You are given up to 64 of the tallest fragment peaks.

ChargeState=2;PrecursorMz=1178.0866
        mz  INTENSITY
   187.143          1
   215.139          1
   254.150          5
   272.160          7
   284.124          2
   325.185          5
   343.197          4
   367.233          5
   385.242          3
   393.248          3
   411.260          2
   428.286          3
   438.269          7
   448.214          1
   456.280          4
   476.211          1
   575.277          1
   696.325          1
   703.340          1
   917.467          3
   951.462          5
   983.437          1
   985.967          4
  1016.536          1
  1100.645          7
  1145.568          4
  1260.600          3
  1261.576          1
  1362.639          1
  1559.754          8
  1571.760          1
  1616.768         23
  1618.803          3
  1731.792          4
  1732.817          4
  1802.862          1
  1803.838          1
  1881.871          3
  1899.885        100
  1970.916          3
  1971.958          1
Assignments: {"y4": 476.21, "y5": 575.28, "y6": 703.34, "y8": 917.47, "y9": 1016.54, "y10": 1145.57, "y11": 1260.60, "y14": 1559.75, "y15": 1616.77, "y16": 1731.79, "y18": 1899.89, "y19": 1970.92, "y19^2": 985.97, "b3": 272.16, "b4": 385.24, "b5": 456.28, "y18-H2O": 1881.87, "b3-H2O": 254.15, "b4-H2O": 367.23, "b5-H2O": 438.27, "a5": 428.29, "LT-CO internal": 187.14, "LT internal": 215.14, "PAD internal": 284.12, "TLQ-H2O internal": 325.19, "TLQ internal": 343.20}
Putative peptide: GLTLAPADGPTTDEVTLQVS(+27.99)GER 80%
Observed mass: 2354.159 Da

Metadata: Sample species: Homo sapiens. Experimental condition: strain: LS174T; material: colon epithelial cell line. Proteins were proteolysed with trypsin. Instrument: Q Exactive. Fragment peaks have been charge-reduced to 1+ wherever their charge could be determined.